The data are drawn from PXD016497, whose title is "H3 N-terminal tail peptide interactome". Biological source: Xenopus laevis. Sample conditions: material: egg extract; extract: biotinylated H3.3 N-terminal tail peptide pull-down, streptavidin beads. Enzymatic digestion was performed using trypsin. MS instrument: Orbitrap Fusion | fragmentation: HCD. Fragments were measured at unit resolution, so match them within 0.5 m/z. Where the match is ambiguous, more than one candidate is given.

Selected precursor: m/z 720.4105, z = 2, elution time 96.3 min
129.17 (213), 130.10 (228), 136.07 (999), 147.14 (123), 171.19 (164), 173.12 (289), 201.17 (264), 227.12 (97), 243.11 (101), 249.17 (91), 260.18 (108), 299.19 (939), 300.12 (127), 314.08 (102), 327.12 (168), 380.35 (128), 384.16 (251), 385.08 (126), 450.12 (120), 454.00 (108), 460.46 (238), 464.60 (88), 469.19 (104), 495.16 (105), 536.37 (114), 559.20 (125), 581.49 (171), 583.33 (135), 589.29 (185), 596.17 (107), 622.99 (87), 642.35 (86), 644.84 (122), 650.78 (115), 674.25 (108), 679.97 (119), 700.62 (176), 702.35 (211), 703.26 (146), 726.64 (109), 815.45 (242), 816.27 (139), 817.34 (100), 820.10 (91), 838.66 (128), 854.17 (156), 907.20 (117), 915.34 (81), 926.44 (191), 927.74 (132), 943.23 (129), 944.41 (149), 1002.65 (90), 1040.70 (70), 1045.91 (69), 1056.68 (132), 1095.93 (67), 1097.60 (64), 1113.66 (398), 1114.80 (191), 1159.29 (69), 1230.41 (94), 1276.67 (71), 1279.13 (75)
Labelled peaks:
m/z 299.19: a2
m/z 1113.66: y10
m/z 384.16: b3
m/z 815.45: y7
m/z 130.10: y1-NH3
m/z 129.17: y1-H2O
m/z 702.35: y6
m/z 1114.80: y10+i
m/z 589.29: y5
m/z 327.12: b2
m/z 816.27: y7+i
m/z 1056.68: y9
m/z 147.14: y1
m/z 260.18: y2
m/z 469.19: a4
m/z 243.11: y2-NH3
Ranked matches:
- YYGLQILETVIK, probability 0.99
Calculated monoisotopic mass: 1438.8072 Da
Precursor error: -0.5 ppm
Explained intensity: 36%
Bond coverage: 7 of 11
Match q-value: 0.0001
Protein match: Exportin-1 (xpo1.L, A0A1L8G775)
Location: 77-88
Order not shown by the fragments: L4-Q5, E8-V10